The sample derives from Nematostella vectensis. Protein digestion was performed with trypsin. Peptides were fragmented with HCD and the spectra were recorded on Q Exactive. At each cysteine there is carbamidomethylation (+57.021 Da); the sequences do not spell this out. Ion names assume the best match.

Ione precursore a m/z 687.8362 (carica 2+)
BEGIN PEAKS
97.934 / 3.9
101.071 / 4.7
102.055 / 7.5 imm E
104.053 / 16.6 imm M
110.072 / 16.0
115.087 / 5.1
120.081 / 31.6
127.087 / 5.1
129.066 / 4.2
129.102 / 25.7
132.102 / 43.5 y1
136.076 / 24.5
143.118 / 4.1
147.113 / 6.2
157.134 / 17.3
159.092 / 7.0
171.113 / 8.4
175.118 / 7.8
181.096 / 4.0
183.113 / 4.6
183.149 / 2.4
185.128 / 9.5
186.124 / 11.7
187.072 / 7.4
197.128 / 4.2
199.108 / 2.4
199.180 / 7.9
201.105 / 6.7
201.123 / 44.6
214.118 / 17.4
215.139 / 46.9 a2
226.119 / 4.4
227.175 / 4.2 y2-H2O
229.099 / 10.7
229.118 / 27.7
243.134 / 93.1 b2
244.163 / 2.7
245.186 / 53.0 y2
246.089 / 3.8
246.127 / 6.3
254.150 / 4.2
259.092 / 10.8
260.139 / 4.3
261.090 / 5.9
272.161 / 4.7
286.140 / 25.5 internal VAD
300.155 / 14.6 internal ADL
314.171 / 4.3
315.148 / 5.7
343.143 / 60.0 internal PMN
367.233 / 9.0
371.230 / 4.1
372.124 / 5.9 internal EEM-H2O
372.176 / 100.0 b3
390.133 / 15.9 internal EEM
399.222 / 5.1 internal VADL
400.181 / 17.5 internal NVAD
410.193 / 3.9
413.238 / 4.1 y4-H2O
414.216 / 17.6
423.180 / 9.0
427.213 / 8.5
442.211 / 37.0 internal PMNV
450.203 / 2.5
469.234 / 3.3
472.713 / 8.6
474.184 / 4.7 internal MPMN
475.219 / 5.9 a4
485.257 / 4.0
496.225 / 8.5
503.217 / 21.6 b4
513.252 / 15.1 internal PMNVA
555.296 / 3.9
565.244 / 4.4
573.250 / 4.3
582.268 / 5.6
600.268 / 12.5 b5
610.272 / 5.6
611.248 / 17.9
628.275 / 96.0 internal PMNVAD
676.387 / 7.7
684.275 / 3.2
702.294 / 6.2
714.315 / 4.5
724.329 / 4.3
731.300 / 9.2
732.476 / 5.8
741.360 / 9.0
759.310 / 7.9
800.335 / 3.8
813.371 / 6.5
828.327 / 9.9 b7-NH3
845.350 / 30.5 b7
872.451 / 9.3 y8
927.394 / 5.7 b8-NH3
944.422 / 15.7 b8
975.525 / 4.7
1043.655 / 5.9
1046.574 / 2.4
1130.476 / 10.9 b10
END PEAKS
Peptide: IEEMPMNVADLI (99%)
Modified residues: none
Error: +0.6 ppm
Cleavages seen: 8 of 11
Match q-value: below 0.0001
Protein: RNA helicase (NEMVEDRAFT_v1g236625, A7RTJ5)
Protein positions: 401-412
Order taken from the database: I1-E2, M6-N7, A9-D10